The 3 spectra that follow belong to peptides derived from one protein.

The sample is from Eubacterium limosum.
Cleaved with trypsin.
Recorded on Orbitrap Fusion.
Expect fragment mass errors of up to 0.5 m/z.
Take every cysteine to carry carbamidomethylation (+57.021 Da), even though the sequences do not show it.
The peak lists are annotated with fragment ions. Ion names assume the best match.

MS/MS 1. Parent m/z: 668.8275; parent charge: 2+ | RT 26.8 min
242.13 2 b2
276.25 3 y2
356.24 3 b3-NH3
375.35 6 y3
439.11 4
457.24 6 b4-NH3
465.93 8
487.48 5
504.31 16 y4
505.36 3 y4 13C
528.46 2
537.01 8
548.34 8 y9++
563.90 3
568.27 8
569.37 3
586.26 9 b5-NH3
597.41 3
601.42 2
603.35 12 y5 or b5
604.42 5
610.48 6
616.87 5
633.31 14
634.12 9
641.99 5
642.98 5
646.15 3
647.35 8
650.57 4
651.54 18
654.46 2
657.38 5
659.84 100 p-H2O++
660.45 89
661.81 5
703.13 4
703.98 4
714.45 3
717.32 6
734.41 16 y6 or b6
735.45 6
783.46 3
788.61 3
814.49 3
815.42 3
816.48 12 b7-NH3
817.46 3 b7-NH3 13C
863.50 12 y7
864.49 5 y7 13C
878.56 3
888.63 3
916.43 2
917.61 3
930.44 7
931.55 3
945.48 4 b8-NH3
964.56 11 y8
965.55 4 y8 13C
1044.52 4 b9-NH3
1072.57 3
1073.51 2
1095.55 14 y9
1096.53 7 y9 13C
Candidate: QIMTEMVEVEK
Probability: 99%

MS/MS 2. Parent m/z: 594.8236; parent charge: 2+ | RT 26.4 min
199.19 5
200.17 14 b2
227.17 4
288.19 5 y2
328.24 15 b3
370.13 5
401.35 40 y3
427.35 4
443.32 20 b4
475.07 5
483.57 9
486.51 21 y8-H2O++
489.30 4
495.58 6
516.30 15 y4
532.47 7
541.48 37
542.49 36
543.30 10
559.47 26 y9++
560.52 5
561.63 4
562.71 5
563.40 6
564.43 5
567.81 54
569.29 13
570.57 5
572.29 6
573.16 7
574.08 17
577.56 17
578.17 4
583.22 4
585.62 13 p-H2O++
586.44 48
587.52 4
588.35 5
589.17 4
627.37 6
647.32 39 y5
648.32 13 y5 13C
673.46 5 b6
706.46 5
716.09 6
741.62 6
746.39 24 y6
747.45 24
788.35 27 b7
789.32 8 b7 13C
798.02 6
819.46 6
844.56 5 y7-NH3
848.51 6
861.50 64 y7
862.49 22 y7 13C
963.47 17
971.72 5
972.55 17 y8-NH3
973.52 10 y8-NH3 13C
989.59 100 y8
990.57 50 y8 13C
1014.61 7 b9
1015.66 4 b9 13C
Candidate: AKQDVMDLLR
Probability: 99%

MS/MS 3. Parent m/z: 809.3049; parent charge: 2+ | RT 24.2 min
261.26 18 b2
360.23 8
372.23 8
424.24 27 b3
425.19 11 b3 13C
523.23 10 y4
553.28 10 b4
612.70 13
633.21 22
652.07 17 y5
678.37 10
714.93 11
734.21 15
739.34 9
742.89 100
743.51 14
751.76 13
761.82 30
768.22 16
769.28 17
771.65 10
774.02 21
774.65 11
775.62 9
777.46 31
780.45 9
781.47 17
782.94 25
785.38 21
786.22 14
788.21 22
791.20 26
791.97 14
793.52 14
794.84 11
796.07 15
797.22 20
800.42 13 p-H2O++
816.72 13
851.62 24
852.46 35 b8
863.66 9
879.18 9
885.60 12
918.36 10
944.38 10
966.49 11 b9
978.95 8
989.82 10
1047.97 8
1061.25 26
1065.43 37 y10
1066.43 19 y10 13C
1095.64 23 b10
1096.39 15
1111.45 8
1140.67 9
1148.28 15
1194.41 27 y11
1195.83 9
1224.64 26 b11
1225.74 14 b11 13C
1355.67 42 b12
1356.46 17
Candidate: M[+15.9949]LYEGGGQNEEMED
Probability: 99%

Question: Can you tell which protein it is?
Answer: Signal recognition particle receptor FtsY (ftsY, A0AAC9W3V3).

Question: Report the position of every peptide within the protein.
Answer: AKQDVMDLLR (74-83), QIMTEMVEVEK (84-94), MLYEGGGQNEEMED (298-311).

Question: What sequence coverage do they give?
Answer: Coverage 11% (35/311 residues).